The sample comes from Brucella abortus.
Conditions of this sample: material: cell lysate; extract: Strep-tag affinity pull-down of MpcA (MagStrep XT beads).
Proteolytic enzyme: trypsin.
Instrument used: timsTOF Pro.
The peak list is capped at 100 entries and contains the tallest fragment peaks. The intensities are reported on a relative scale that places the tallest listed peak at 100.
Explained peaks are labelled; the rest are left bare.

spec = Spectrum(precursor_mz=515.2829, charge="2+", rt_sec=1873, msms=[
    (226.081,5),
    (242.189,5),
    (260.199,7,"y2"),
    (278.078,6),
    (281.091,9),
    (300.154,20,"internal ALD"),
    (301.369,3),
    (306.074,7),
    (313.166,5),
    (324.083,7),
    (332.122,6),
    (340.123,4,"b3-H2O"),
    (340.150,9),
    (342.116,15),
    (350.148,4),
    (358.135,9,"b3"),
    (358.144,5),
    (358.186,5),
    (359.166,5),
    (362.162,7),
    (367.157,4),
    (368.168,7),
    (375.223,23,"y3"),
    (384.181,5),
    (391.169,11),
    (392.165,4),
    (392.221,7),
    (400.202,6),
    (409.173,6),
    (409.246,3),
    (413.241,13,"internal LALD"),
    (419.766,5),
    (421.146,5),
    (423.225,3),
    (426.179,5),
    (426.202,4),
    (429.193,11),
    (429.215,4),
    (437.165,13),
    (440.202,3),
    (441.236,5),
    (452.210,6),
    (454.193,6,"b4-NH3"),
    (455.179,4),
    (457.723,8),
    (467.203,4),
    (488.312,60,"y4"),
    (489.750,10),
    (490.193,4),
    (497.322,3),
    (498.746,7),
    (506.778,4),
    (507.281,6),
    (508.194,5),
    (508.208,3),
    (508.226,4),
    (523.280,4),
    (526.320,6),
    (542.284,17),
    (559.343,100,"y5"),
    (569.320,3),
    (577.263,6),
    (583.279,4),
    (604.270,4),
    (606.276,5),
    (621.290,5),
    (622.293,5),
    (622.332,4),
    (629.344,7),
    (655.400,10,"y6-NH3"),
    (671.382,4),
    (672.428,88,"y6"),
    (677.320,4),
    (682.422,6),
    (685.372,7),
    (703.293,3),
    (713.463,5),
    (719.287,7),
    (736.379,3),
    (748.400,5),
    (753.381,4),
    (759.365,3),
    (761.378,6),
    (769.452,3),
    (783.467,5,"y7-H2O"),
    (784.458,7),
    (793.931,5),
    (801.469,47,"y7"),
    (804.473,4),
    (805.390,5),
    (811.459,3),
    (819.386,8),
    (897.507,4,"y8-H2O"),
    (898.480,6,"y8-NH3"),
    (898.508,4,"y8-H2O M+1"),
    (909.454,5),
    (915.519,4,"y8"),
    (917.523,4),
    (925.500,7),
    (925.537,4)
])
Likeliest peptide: NNELALDLK
Match confidence: 99%
Lower-ranked matches: none
Modifications: none
Monoisotopic mass: 1028.5502 Da
Precursor mass error: +1.0 ppm
Matched intensity: 47%
Organism: Brucella abortus
Observed mass: 1028.551 Da